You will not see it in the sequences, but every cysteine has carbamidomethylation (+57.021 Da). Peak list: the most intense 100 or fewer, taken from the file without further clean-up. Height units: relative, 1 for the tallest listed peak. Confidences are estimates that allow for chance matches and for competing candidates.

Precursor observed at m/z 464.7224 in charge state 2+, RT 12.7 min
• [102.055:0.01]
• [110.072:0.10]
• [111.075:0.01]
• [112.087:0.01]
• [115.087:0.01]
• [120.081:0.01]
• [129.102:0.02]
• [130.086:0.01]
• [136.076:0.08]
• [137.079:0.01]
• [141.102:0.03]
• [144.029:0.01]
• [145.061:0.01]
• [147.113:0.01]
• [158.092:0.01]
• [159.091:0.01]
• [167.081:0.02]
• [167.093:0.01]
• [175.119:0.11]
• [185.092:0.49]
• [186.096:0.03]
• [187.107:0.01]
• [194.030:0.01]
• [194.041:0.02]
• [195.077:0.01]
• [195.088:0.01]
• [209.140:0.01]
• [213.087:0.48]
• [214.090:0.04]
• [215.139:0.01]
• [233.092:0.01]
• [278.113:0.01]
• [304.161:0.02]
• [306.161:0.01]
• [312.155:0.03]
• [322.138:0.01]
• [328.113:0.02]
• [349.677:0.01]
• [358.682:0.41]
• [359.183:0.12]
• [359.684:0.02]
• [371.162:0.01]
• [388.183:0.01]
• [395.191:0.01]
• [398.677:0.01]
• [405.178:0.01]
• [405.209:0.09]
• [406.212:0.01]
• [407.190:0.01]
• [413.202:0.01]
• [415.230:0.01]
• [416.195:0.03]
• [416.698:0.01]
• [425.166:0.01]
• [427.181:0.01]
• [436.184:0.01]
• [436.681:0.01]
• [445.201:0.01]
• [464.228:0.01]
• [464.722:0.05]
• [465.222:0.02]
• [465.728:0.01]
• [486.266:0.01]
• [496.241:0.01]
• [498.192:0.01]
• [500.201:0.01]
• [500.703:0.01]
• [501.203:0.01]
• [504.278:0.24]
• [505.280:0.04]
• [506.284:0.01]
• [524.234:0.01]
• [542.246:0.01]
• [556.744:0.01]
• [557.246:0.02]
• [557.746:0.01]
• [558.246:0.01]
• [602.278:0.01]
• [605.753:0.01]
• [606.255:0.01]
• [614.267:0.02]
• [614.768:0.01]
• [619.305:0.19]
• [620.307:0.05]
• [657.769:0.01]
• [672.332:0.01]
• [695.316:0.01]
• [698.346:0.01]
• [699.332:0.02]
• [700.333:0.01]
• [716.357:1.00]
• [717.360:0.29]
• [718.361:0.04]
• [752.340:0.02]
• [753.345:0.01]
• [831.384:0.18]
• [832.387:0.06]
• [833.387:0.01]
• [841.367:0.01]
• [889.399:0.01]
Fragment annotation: y1 (175.119), y2 (304.161), y3 (405.209), y4 (504.278), y5 (619.305), y6 (716.357), y6++ (358.682), y7 (831.384), y7++ (416.195), b2 (213.087), b4 (425.166), b5 (524.234), y1-NH3 (158.092), y3-NH3 (388.183), y4-H2O (486.266), y5-NH3 (602.278), y6-H2O (698.346), y6-NH3 (699.332), y6-H2O++ (349.677), y7-H2O++ (407.190), b2-H2O (195.077), a2 (185.092), a5 (496.241), parent++ (464.722), internal PDV (312.155), internal DPD (328.113), internal PDVT (413.202), internal DPDV (427.181), internal PDVTE (542.246), imm E (102.055), imm R-NH3 (112.087), a2 isotope (186.096), b2 isotope (214.090), y6++ isotope (359.183), y6++ 2nd isotope (359.684), y3 isotope (406.212), y7++ isotope (416.698), parent++ isotope (465.222), parent++ 2nd isotope (465.728), y4 isotope (505.280), y4 2nd isotope (506.284), y5 isotope (620.307), y6-NH3 isotope (700.333), y6 isotope (717.360), y6 2nd isotope (718.361), y7 isotope (832.387), y7 2nd isotope (833.387)
Putative IDs:
#1 PDPDVTER (prob. 99%)
Elemental formula: C38H61N11O16
Calculated monoisotopic mass: 927.4298 Da
Mass error: +0.5 ppm
Backbone bonds with an ion: 7 of 7
Taxon: Homo sapiens
Neutral mass: 927.430 Da
Order not shown by the fragments: none

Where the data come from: The sample under study is from Homo sapiens. Recorded for this sample: material: blood plasma. Proteins were subjected to digestion with trypsin. The fragments were produced by HCD.